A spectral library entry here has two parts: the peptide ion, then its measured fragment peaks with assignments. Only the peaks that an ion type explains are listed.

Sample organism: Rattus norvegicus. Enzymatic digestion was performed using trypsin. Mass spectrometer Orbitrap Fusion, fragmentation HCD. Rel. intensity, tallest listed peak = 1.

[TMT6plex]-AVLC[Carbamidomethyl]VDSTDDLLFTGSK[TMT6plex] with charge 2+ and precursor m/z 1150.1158
120.081 : 0.04 (immonium F)
133.043 : 0.03 (immonium C(cam))
230.170 : 1.00 (cleaved tag)
232.111 : 0.05 (internal C[Carbamidomethyl]V-CO)
260.106 : 0.03 (internal C[Carbamidomethyl]V)
273.212 : 0.33 (a1)
274.122 : 0.05 (internal LC[Carbamidomethyl])
301.207 : 0.79 (b1)
332.109 : 0.04 (internal TDD)
372.281 : 0.27 (a2)
373.191 : 0.03 (internal VLC[Carbamidomethyl])
375.133 : 0.05 (internal C[Carbamidomethyl]VD)
376.276 : 0.16 (y1)
400.276 : 0.62 (b2)
419.140 : 0.05 (internal DSTD)
463.307 : 0.10 (y2)
485.365 : 0.04 (a3)
513.360 : 0.37 (b3)
520.329 : 0.17 (y3)
621.377 : 0.17 (y4)
645.396 : 0.11 (a4)
673.390 : 0.24 (b4)
744.463 : 0.03 (a5)
768.444 : 0.12 (y5)
772.458 : 0.08 (b5)
881.529 : 0.04 (y6)
882.531 : 0.04 (y6 M+1)
887.485 : 0.17 (b6)
974.518 : 0.03 (b7)
994.611 : 0.03 (y7)
995.614 : 0.04 (y7 M+1)
1109.639 : 0.02 (y8)
1190.587 : 0.03 (b9)
1287.607 : 0.02 (b10-H2O)
1305.616 : 0.10 (b10)
Estimated confidence: secure

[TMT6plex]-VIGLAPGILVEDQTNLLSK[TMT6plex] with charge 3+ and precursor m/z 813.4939
155.081 : 0.11 (internal PG)
185.165 : 0.05 (internal LV-CO)
200.139 : 0.02 (internal NL-CO)
201.123 : 0.06 (internal LS)
213.160 : 0.04 (internal LV)
216.098 : 0.03 (internal TN)
226.119 : 0.03 (internal APG)
228.134 : 0.03 (internal NL)
229.118 : 0.03 (internal VE)
230.114 : 0.03 (internal QT)
230.170 : 0.40 (cleaved tag)
244.093 : 0.04 (internal DQ)
268.166 : 0.15 (internal PGI)
301.244 : 0.08 (a1)
329.182 : 0.03 (internal TNL)
329.239 : 0.17 (b1)
344.145 : 0.02 (internal VED)
376.276 : 0.36 (y1)
381.250 : 0.07 (internal PGIL)
442.323 : 0.15 (b2)
445.298 : 0.03 (y2-H2O)
463.308 : 0.58 (y2)
480.317 : 0.03 (internal PGILV)
499.345 : 0.20 (b3)
576.392 : 0.36 (y3)
584.434 : 0.10 (a4)
612.429 : 0.52 (b4)
655.472 : 0.06 (a5)
683.466 : 1.00 (b5)
689.477 : 0.13 (y4)
803.519 : 0.15 (y5)
837.540 : 0.46 (b7)
904.568 : 0.10 (y6)
922.630 : 0.09 (a8)
950.624 : 0.29 (b8)
1015.599 : 0.05 (y7-NH3)
1063.708 : 0.14 (b9)
1147.651 : 0.04 (y8)
1162.776 : 0.04 (b10)
1276.697 : 0.04 (y9)
Estimated confidence: secure

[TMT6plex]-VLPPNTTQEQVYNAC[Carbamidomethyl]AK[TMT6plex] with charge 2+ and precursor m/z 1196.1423
230.170 : 1.00 (cleaved tag)
301.244 : 0.45 (a1)
329.239 : 0.72 (b1)
376.276 : 0.09 (y1)
414.329 : 0.08 (a2)
442.323 : 0.28 (b2)
447.315 : 0.06 (y2)
607.342 : 0.07 (y3)
678.380 : 0.11 (y4)
792.429 : 0.10 (y5)
955.484 : 0.13 (y6)
Estimated confidence: secure